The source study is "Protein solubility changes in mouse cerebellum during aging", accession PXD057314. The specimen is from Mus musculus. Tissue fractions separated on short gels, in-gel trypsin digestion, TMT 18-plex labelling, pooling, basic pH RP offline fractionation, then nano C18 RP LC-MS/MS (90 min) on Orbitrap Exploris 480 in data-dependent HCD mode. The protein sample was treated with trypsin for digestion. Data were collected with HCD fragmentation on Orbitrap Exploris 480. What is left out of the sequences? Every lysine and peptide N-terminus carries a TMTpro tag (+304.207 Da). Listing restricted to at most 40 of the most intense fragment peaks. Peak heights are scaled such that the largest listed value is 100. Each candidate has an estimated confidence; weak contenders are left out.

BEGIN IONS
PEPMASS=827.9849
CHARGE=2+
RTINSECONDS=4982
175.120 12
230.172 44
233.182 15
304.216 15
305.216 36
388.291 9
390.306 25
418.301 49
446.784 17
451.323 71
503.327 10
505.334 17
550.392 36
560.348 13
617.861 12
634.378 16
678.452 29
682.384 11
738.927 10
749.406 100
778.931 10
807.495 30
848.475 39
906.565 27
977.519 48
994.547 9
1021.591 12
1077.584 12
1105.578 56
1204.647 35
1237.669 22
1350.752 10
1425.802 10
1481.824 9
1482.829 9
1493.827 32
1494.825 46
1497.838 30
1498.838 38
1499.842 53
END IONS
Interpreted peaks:
* 305.216 = intact tag
* 390.306 = a1
* 418.301 = b1
* 451.323 = y1
* 505.334 = b2
* 550.392 = y2
* 634.378 = b3
* 678.452 = y3
* 749.406 = b4
* 807.495 = y4
* 848.475 = b5
* 906.565 = y5
* 977.519 = b6
* 1021.591 = y6
* 1077.584 = a7
* 1105.578 = b7
* 1204.647 = b8
* 1237.669 = y8
Likeliest peptide: LSEDVEQVK
Probability: 99%
Not ruled out: -
Calculated monoisotopic mass: 1653.9434 Da; Error: +7.1 ppm; Backbone bonds with an ion: 8 of 8; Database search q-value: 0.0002; Source protein: Syntaxin-1B (Stx1b, P61264); Protein's organism: Mus musculus